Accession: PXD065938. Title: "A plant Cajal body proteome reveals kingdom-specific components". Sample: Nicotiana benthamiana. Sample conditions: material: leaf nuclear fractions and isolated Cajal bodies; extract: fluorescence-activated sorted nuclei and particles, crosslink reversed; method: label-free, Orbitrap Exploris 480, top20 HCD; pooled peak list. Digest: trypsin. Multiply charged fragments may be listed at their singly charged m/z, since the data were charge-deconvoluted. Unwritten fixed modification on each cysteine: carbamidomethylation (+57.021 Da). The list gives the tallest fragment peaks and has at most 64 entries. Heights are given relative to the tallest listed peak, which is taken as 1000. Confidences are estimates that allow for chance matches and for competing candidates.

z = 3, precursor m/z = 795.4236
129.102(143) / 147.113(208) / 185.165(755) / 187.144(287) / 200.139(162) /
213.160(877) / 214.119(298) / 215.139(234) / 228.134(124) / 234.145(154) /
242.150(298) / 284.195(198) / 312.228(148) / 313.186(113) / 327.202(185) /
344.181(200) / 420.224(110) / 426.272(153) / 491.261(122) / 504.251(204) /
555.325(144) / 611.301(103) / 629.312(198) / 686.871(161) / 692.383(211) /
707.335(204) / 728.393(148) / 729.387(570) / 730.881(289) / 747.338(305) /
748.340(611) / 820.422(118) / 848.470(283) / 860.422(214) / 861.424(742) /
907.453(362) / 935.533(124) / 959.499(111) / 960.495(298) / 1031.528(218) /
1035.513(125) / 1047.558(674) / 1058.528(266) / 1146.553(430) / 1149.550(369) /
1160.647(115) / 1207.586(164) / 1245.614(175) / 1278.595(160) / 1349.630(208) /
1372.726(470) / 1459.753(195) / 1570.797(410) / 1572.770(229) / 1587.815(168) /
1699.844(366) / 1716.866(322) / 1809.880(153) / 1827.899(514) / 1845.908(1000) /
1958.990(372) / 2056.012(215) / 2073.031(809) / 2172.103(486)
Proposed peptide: VLVNIEQ[Deamidated]QSPDIAQGVHGHLTK
Confidence: likely
Runners-up: VLVNIEQQ[Deamidated]SPDIAQGVHGHLTK (unlikely)
Observed mass: 2383.249 Da
Peak identities (best match): y1-H2O = 129.102 | y1 = 147.113 | a2 = 185.165 | int. LT-CO = 187.144 | int. NI-CO = 200.139 | b2 = 213.160 | int. VN = 214.119 | int. LT = 215.139 | int. NI = 228.134 | b3 = 312.228 | int. IAQ = 313.186 | int. LVN = 327.202 | b4 = 426.272 | y5 = 555.325 | y13++ = 686.871 | y6 = 692.383 | y8 = 848.470 | y9-NH3 = 959.499 | y10 = 1047.558 | y11 = 1160.647 | b11-NH3 = 1207.586 | y13 = 1372.726 | y14 = 1459.753 | y15-NH3 = 1570.797 | y15 = 1587.815 | y16-NH3 = 1699.844 | y16 = 1716.866 | y17-H2O = 1827.899 | y17 = 1845.908 | y18 = 1958.990 | y19-NH3 = 2056.012 | y19 = 2073.031 | y20 = 2172.103